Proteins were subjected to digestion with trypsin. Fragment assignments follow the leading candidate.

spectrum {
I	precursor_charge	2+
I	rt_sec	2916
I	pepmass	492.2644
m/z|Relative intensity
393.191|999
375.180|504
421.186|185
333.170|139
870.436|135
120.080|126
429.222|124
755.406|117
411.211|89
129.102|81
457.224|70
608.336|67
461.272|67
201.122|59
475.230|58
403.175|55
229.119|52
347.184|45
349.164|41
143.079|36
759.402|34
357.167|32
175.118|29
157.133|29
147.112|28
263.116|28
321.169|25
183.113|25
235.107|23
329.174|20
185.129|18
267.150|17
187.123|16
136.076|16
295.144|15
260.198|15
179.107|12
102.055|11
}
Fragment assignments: 147.112 = y1, 260.198 = y2, 461.272 = y4, 608.336 = y5, 755.406 = y6, 870.436 = y7, 229.119 = b2, 129.102 = y1-H2O, 201.122 = a2, 120.080 = immonium F
Best hit: IDFFSNLK
Certainty: 99%
Mods: none | Chemical formula: C47H70N10O13 | Backbone bonds with an ion: 6 of 7 | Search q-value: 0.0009 | Neutral mass: 982.514 Da